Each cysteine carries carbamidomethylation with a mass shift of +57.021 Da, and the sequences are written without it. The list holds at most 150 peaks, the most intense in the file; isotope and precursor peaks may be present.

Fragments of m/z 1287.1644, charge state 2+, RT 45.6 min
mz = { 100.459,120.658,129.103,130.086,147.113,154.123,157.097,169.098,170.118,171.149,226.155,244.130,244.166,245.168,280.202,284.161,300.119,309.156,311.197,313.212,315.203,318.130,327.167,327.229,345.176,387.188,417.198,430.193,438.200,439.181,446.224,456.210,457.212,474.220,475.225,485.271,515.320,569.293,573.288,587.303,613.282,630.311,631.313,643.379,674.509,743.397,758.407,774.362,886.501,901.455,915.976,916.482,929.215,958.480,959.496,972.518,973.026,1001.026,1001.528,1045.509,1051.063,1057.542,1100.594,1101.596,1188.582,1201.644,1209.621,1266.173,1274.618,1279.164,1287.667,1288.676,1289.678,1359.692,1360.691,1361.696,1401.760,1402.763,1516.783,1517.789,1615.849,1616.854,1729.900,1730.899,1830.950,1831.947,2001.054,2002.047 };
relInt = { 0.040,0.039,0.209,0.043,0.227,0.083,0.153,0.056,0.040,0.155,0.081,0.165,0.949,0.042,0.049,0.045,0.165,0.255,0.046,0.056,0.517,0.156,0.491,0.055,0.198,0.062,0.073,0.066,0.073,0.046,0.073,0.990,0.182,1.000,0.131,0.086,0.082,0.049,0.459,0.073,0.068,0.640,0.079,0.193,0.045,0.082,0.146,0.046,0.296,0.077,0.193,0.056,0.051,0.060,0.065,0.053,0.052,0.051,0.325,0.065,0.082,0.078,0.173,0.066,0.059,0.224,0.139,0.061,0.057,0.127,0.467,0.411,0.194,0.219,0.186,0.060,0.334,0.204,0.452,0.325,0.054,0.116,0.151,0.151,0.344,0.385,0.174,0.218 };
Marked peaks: 147.113 (y1), 244.166 (y2), 315.203 (y3), 515.320 (y5), 643.379 (y6), 758.407 (y7), 886.501 (y8), 1001.528 (y9), 1100.594 (y10), 1201.644 (y11), 1401.760 (y13), 1516.783 (y14), 1615.849 (y15), 1729.900 (y16), 1830.950 (y17), 915.976 (y17^2), 972.518 (y18^2), 2001.054 (y19), 1001.026 (y19^2), 157.097 (b1), 244.130 (b2), 345.176 (b3), 474.220 (b4), 573.288 (b5), 630.311 (b6), 743.397 (b7), 958.480 (b9), 130.086 (y1-NH3), 226.155 (y2-H2O), 327.167 (b3-H2O), 456.210 (b4-H2O), 129.103 (a1), 446.224 (a4), 169.098 (internal AP), 300.119 (internal STE-H2O), 318.130 (internal STE), 387.188 (internal TEVG), 417.198 (internal STEV), 430.193 (internal TNVD), 245.168 (y2 M+1), 457.212 (b4-H2O M+1), 475.225 (b4 M+1), 631.313 (b6 M+1), 916.482 (y17^2 M+1), 973.026 (y18^2 M+1), 1101.596 (y10 M+1), 1402.763 (y13 M+1), 1517.789 (y14 M+1), 1730.899 (y16 M+1), 1831.947 (y17 M+1), 2002.047 (y19 M+1)
Best match: [+43.0058]-ISTEVGITNVDLSTVDKDQSIAPK
Posterior probability: 90%
Molecular formula: C109H185N29O42
Theoretical neutral mass: 2572.3232 Da
Precursor mass error: -3.5 ppm
Intensity explained: 76%
Bonds covered: 21 of 23
From protein: Dolichyl-diphosphooligosaccharide--protein glycosyltransferase subunit 2 (Rpn2, Q9DBG6)
Residues: 369-392
Order not shown by the fragments: L12-S13, S20-I21

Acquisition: Sample species: Mus musculus. Sample conditions: strain: NIH3T3; material: cell lysate; extract: biotinylated 20(S)-hydroxycholesterol probe pulldown. The enzyme used for digestion was trypsin. These are HCD spectra.